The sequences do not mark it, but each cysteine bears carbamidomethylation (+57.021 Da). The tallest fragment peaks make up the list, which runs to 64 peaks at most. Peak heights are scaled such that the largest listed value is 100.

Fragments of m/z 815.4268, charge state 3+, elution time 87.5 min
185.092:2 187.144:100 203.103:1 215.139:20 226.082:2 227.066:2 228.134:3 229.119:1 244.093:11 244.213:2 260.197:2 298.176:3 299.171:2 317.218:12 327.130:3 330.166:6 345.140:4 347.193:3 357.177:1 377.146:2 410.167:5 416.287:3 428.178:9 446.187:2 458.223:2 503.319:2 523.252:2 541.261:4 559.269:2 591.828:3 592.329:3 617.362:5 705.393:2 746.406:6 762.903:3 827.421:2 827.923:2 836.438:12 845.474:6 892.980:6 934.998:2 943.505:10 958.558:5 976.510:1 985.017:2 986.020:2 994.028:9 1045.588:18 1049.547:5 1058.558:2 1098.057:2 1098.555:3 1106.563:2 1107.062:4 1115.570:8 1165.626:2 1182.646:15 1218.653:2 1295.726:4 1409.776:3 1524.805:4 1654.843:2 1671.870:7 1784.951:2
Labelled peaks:
y2 +LK: 260.197
y3 +G: 317.218
y4 +V: 416.287
y5 +S: 503.319
y6 +N: 617.362
y7 +E: 746.406
y8 +V: 845.474
y9 +L: 958.558
y10 +S: 1045.588
y11 +H: 1182.646
y11++: 591.828
y12 +L: 1295.726
y13 +N: 1409.776
y13++: 705.393
y14 +D: 1524.805
y14++: 762.903
y15 +F: 1671.870
y15++: 836.438
y16 +I: 1784.951
y16++: 892.980
y17++ +T: 943.505
y18++ +T: 994.028
y20++ +DQ: 1115.570
b2 +TI: 215.139
b3 +D: 330.166
b4 +Q: 458.223
b5 +T: 559.269
y11-NH3: 1165.626
y15-NH3: 1654.843
y15-NH3++: 827.923
y17-NH3++: 934.998
y18-H2O++: 985.017
y19-NH3++: 1049.547
y20-H2O++: 1106.563
y20-NH3++: 1107.062
b5-H2O: 541.261
a2: 187.144
int. TT-H2O: 185.092
int. TT: 203.103
int. NL: 228.134
int. ID: 229.119
int. DQ: 244.093
int. DQT-H2O: 327.130
int. DQT: 345.140
int. IDQ: 357.177
int. FDN: 377.146
int. DQTT: 446.187
y11++ iso1: 592.329
Candidate: TIDQTTIFDNLHSLVENSVGLK
Match confidence: high, 99%
Modifications: none
Theoretical neutral mass: 2443.2595 Da
Mass error: -0.4 ppm
Bond coverage: 19 of 21
Source protein: NAD synthetase, putative (EHI_134830, C4M032)
Location: 111-132
Neutral mass: 2443.259 Da

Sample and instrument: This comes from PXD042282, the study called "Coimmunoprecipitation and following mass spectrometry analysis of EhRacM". The specimen is from Entamoeba histolytica HM-1:IMSS. Sample conditions: strain: HM-1:IMSS; material: trophozoites; genotype: empty vector (pEhEx-HA mock); treatment: DSP crosslinking; medium: BIS medium; extract: anti-HA co-immunoprecipitation eluate. The protein sample was treated with trypsin for digestion. The instrument in this experiment was Orbitrap Fusion Lumos.